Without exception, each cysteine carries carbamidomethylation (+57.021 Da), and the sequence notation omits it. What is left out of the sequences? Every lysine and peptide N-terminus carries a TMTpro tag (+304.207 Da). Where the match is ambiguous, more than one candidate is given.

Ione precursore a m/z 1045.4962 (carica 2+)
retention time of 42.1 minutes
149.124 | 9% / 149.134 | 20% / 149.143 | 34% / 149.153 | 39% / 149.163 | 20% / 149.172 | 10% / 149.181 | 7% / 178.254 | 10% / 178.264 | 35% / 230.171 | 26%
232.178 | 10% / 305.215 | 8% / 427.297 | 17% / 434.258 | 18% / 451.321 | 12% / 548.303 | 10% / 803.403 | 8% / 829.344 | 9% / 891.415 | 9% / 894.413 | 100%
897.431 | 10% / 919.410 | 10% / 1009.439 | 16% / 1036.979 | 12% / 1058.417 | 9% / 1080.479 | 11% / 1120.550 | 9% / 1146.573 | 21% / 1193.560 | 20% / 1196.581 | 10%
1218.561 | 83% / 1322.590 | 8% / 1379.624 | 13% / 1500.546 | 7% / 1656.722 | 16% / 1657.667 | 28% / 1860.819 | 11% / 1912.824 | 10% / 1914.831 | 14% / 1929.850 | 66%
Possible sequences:
1. ENYGELADCCTK + a sodium ion in place of a proton (+21.982 Da) (site open) 90%
Neutral mass: 2088.978 Da
Interpreted peaks:
149.124 | 9% "?" / 149.134 | 20% "?" / 149.143 | 34% "?" / 149.153 | 39% "?" / 149.163 | 20% "?" / 149.172 | 10% "?" / 149.181 | 7% "?" / 178.254 | 10% "?" / 178.264 | 35% "?" / 230.171 | 26% "?"
232.178 | 10% "?" / 305.215 | 8% "whole tag" / 427.297 | 17% "?" / 434.258 | 18% "b1" / 451.321 | 12% "y1" / 548.303 | 10% "b2" / 803.403 | 8% "?" / 829.344 | 9% "?" / 891.415 | 9% "?" / 894.413 | 100% "?"
897.431 | 10% "b5" / 919.410 | 10% "?" / 1009.439 | 16% "y5" / 1036.979 | 12% "precursor-NH3^2" / 1058.417 | 9% "?" / 1080.479 | 11% "y6" / 1120.550 | 9% "?" / 1146.573 | 21% "?" / 1193.560 | 20% "y7" / 1196.581 | 10% "?"
1218.561 | 83% "b8" / 1322.590 | 8% "?" / 1379.624 | 13% "y9" / 1500.546 | 7% "?" / 1656.722 | 16% "y11" / 1657.667 | 28% "?" / 1860.819 | 11% "?" / 1912.824 | 10% "?" / 1914.831 | 14% "?" / 1929.850 | 66% "?"

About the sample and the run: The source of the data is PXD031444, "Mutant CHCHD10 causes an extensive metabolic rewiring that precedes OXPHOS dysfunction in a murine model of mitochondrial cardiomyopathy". This sample is of Mus musculus origin. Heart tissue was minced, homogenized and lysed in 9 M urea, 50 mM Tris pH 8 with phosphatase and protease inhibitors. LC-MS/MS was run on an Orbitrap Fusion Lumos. Peptides were generated by digestion with trypsin. MS instrument: Orbitrap Fusion Lumos | fragmentation: HCD.